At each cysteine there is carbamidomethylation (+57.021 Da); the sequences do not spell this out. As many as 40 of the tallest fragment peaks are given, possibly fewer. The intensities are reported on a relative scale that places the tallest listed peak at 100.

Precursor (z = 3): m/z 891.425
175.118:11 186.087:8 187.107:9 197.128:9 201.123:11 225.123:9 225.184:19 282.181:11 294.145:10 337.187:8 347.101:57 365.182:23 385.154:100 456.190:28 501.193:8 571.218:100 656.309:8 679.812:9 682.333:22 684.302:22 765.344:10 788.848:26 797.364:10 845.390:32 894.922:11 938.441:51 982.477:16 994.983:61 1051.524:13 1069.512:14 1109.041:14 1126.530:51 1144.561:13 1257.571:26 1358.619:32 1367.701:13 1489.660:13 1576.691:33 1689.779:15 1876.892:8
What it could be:
  (-17.03)-QLCADIISVLSMTMGSGKDCLAYR - very strong
Formula: C112H186N30O37S4
Theoretical neutral mass: 2671.2478 Da
Intensity explained: 82%
Bonds covered: 17 of 23
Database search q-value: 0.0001
Marked peaks: 175.118 y1; 187.107 int(SV); 197.128 a2; 201.123 int(IS); 225.123 b2; 347.101 int(CAD); 385.154 b3; 456.190 b4; 571.218 b5; 656.309 a6; 679.812 y12²⁺; 682.333 y5; 684.302 b6; 788.848 y14²⁺; 797.364 y6; 845.390 y15²⁺; 894.922 y16²⁺; 982.477 y8; 994.983 y18²⁺; 1051.524 y19²⁺; 1069.512 y9; 1109.041 y20²⁺; 1126.530 y10; 1144.561 y21²⁺; 1257.571 y11; 1358.619 y12; 1489.660 y13; 1576.691 y14; 1689.779 y15

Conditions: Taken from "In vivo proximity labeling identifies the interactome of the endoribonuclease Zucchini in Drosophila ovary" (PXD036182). The analysed material came from Drosophila melanogaster. Conditions of this sample: material: ovary; genotype: transgenic Zucchini-TurboID; treatment: bait: Zucchini-TurboID; extract: streptavidin-enriched biotinylated peptides. Proteins were proteolysed with trypsin. MS instrument: Orbitrap Eclipse | fragmentation: HCD.